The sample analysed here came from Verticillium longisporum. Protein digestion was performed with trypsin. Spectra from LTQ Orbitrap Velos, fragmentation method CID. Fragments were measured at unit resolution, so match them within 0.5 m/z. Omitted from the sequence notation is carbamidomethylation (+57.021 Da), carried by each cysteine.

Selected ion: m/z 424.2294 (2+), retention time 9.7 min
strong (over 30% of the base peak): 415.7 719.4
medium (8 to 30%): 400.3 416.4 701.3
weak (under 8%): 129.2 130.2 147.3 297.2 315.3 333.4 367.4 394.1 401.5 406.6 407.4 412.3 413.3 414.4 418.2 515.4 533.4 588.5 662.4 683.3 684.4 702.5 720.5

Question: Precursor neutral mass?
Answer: Neutral mass = 2 × (m/z − 1.00728) = 846.444 Da.

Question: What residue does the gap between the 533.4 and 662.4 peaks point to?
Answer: The separation is 129.0, consistent with glutamate (E) at residue mass 129.0.

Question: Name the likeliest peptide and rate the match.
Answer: KGEDGTIK (0.99)

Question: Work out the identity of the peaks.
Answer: 129.2: y1-H2O | 147.3: y1 | 400.3: y4-H2O | 401.5: y4-H2O isotope | 413.3: b4-NH3 | 414.4: b4-NH3 isotope | 415.7: parent-H2O++ | 418.2: y4 | 533.4: y5 | 662.4: y6 | 683.3: b7-H2O | 701.3: b7 | 719.4: y7 | 720.5: y7 isotope